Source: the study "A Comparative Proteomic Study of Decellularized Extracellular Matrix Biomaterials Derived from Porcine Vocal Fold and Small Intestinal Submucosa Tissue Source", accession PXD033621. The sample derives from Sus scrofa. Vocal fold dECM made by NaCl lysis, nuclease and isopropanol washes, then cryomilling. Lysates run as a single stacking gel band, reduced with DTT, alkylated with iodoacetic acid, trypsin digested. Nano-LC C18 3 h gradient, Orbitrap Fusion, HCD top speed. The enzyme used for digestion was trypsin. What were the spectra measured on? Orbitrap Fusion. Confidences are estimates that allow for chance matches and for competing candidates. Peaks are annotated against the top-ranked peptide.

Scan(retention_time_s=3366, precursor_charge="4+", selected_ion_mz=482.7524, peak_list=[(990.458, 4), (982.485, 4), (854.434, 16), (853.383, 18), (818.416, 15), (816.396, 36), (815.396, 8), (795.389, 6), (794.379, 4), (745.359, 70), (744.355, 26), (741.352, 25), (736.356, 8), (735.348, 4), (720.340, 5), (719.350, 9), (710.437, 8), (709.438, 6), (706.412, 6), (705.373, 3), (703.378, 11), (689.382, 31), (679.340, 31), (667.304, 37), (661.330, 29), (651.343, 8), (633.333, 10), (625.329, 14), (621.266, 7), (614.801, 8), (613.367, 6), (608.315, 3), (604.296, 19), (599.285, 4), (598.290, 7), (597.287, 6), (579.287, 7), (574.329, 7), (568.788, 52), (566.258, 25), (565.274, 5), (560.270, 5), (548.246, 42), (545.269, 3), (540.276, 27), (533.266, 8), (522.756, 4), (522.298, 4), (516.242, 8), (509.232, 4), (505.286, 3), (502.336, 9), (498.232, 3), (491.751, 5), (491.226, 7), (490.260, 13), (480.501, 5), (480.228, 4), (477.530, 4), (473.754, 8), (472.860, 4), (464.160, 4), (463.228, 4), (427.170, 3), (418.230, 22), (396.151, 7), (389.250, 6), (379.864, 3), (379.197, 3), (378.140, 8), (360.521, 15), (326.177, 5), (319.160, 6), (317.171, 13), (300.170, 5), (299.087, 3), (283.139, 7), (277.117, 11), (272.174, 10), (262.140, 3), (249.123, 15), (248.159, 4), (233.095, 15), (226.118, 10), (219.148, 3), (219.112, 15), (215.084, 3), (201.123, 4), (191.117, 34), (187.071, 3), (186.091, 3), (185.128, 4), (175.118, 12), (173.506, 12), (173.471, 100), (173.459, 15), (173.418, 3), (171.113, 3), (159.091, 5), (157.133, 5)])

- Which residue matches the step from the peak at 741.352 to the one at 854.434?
  The gap comes to 113.082. The residue that fits is leucine or isoleucine (L/I), residue mass 113.084.

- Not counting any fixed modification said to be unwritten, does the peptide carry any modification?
  No reportable modification.

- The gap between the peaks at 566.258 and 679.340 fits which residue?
  The spacing comes out at 113.082. That corresponds to leucine or isoleucine (L/I), residue mass 113.084.

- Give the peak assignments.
  262.14 y2 +DK, 319.16 y3 +G, 418.23 y4 +V, 604.30 y6 +AD, 741.35 y7 +H, 854.43 y8 +L, 491.75 y9^2+ +Q, 540.28 y10^2+ +P, 360.52 y10^3+, 568.79 y11^2+ +G, 625.33 y12^2+ +L, 396.15 b3 +EEH, 509.23 b4 +L, 566.26 b5 +G, 679.34 b6 +I, 473.75 b9^2+ +LGP, 560.27 y11-NH3^2+, 378.14 b3-H2O, 491.23 b4-H2O, 548.25 b5-H2O, 661.33 b6-H2O, 651.34 a6, 283.14 internal GPQ

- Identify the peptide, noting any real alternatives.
  EEHLGILGPQLHADVGDK - almost certain

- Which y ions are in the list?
  y2, y3, y4, y6, y7, y8, y9, y10, y11 and y12.

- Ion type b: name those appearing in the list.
  b3, b4, b5, b6 and b9.

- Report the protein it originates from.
  Ceruloplasmin (I3VKE6), residues 802 to 819 (not unique: other genes encoding it, 2).

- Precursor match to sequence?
  The mass error is +0.3 ppm, as the calculated m/z is 482.7523.